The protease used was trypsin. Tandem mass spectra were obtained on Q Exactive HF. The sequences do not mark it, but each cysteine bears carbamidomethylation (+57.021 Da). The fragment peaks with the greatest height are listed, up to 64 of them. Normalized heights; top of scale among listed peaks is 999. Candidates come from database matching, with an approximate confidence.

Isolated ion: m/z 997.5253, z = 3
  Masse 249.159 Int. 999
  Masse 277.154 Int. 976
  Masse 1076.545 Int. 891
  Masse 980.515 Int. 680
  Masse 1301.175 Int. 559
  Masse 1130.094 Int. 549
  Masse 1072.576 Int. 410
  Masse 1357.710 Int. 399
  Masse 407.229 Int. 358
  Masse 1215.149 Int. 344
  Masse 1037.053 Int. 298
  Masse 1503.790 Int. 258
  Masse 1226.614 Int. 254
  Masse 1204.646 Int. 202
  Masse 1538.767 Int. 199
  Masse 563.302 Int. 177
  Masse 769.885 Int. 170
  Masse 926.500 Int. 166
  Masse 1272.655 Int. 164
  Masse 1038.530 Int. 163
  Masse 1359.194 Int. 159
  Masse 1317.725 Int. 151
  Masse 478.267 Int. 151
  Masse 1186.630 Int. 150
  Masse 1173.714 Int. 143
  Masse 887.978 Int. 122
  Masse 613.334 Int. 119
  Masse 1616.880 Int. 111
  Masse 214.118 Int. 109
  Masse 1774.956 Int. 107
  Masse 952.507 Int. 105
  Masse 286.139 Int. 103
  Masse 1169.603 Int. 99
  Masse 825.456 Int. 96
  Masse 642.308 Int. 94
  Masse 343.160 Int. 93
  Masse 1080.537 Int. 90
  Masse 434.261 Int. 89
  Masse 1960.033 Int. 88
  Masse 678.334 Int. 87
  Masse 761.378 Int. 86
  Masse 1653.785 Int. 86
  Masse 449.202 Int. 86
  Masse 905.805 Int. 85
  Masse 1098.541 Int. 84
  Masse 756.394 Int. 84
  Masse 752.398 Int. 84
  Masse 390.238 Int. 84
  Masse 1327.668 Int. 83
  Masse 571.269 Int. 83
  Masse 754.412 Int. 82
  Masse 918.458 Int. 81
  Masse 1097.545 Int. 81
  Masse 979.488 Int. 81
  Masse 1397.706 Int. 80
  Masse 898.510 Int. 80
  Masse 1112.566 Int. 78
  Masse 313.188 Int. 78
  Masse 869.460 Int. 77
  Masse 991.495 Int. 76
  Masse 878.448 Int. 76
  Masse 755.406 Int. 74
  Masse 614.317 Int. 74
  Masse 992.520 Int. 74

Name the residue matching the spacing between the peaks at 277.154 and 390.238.
The gap equals 113.084 and corresponds to leucine or isoleucine (L/I), which has a residue mass of 113.084.

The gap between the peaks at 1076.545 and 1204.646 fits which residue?
Difference 128.101, in line with lysine (K) (residue mass 128.095).

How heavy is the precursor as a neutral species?
2989.554 Da, obtained as 3 × (m/z − 1.00728).

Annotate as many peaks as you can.
249.16: a2, 277.15: b2, 286.14: int. LGD, 343.16: int. LGDG, 390.24: b3, 434.26: y4, 449.20: int. YLGD, 563.30: y5, 678.33: y6, 752.40: y14^2+, 878.45: y8, 887.98: y17^2+, 918.46: b9, 979.49: y9, 980.52: y19^2+, 1037.05: y20^2+, 1072.58: y21^2+, 1076.55: y10, 1130.09: y22^2+, 1186.63: y23^2+, 1204.65: y11, 1215.15: y24^2+, 1272.66: y25^2+, 1301.18: y26^2+, 1317.73: y12, 1357.71: y27^2+, 1503.79: y14, 1616.88: y15, 1774.96: y17, 1960.03: y19

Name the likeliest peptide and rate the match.
IYLGDGLDALGQSALGELKPTSIDESSLK (prob. 0.99)

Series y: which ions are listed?
y4, y5, y6, y8, y9, y10, y11, y12, y14, y15, y17, y19, y20, y21, y22, y23, y24, y25, y26 and y27.

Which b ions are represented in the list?
b2, b3 and b9.

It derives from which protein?
Renin receptor (A0A7M7PZS5), residues 127 to 155; the same sequence is also encoded elsewhere (other genes: 2).